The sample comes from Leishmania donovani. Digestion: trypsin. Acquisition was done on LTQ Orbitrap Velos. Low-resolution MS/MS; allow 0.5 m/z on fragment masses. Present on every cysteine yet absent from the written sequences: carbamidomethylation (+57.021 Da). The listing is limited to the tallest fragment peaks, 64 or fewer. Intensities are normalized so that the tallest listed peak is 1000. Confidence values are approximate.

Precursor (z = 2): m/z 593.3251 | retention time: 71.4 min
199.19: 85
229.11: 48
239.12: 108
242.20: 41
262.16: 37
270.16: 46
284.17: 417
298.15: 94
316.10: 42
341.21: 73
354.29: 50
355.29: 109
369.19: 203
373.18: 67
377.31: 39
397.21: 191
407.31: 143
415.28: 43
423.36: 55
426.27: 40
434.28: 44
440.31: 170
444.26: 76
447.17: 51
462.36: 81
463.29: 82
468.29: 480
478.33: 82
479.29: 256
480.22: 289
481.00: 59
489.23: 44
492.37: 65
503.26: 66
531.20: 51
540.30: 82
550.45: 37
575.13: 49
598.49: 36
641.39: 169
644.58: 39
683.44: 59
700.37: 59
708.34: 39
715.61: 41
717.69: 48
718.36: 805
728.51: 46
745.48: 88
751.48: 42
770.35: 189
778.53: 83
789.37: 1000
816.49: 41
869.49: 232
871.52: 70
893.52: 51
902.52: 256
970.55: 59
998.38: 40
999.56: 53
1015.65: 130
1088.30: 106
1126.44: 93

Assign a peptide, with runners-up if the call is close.
AVLIAPDETEK
Chance of being right: 0.99
Alternatives: none close

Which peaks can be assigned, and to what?
m/z 284.17: b3
m/z 377.31: y3
m/z 397.21: b4
m/z 440.31: a5
m/z 468.29: b5
m/z 489.23: y4-NH3
m/z 700.37: y6-H2O
m/z 718.36: y6
m/z 789.37: y7
m/z 902.52: y8
m/z 1015.65: y9

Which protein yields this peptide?
histidine--tRNA ligase (CGC20_7380, A0A3Q8IHR2), residues 436 to 446.

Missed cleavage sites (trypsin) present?
None were missed.

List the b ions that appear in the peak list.
b3, b4 and b5.

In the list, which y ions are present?
y3, y6, y7, y8 and y9.